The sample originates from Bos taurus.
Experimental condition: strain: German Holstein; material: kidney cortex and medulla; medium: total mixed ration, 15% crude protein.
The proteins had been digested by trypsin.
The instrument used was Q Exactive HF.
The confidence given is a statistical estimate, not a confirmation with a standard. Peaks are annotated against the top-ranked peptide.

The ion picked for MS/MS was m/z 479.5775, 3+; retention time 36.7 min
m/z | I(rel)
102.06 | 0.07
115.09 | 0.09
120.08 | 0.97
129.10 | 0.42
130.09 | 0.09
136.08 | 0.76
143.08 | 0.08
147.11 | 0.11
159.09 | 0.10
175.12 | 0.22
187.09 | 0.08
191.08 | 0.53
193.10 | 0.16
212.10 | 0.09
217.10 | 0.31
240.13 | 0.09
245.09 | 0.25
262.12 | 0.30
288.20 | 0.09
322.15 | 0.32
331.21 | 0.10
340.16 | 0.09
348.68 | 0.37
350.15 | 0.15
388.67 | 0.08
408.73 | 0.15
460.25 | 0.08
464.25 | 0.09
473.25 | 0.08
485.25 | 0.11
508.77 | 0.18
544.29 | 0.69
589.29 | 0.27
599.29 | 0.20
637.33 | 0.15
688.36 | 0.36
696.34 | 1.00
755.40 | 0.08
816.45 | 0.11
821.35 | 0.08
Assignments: 102.06 immonium E | 136.08 immonium Y | 159.09 immonium W | 175.12 y1 | 322.15 a2 | 331.21 y3 | 350.15 b2 | 408.73 y7++ | 460.25 y4 | 464.25 y8-H2O++ | 473.25 y8++ | 508.77 y9++ | 544.29 y10++ | 589.29 y5 | 637.33 y11++ | 688.36 y6 | 816.45 y7
Hits:
1. YWAAEKVEEGVR (0.99)
Matched intensity: 41%; Bonds covered: 10 of 11; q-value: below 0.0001; Protein: Secernin-3 (SCRN3, Q17QS0); Position in protein: 173-184; Precursor neutral mass: 1435.711 Da